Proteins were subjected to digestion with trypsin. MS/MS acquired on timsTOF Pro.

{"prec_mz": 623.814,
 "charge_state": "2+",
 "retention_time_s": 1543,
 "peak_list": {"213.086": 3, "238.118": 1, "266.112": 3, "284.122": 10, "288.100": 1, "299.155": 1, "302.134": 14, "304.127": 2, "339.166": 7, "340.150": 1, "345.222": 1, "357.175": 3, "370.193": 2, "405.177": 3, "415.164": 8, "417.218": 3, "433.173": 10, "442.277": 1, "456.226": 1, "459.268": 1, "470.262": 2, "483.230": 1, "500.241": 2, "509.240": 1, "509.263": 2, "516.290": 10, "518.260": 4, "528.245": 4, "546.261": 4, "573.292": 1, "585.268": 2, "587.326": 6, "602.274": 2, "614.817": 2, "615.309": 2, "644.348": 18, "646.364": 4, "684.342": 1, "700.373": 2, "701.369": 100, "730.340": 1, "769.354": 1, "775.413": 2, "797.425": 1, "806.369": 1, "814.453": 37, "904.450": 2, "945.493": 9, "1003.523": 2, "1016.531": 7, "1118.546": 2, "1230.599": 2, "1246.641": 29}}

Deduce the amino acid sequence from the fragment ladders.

Since the precursor at m/z 623.814 has charge 2+, its neutral mass is 1245.613 Da.

y series, read from the C-terminus, beginning at water plus a proton (19.018):
y(n) 345.222: +326.204 = residues left unassigned
y(n) 459.268: +114.046 = N
y(n) 516.290: +57.022 = G
y(n) 587.326: +71.036 = A
y(n) 644.348: +57.022 = G
y(n) 701.369: +57.021 = G
y(n) 814.453: +113.084 = L/I
y(n) 945.493: +131.040 = M
y(n) 1016.531: +71.038 = A
The gap from the last y ion to the whole peptide (MH+) is 230.09, which corresponds to possibly E + T, or M + V

Here is the b series, read from the N-terminus and starting from a proton (1.007):
b(n) 302.134: +301.127 = residues left unassigned
b(n) 433.173: +131.039 = M
b(n) 546.261: +113.088 = L/I

Reading, N- to C-terminus: (230.09 Da)AMLGGAGN(326.204 Da) (unresolved stretches are given as masses). L stands for leucine or isoleucine, which have the same mass.

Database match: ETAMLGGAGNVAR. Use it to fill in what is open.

ET accounts for the 230.09 gap (calc. 230.090).
VAR accounts for the 326.204 gap (calc. 326.207).
Its calculated mass is 1245.614 Da, and the precursor gives 1245.613.

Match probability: 0.99
Peak labels:
y3	345.222
y4	459.268
y5	516.290
y6	587.326
y7	644.348
y8	701.369
y9	814.453
y10	945.493
y11	1016.531
b3	302.134
b4	433.173
b5	546.261
y8-NH3	684.342
y9-NH3	797.425
b2-H2O	213.086
b3-H2O	284.122
b4-H2O	415.164
b5-H2O	528.245
b6-H2O	585.268
a4	405.177
a5	518.260
internal TAML	417.218
Further peaks fit a co-eluting peptide: KDVEEGFPAVR/2 at m/z 623.82, with y4 442.277, y6 646.364, y7 775.413, y8 904.450, y9 1003.523, y10 1118.546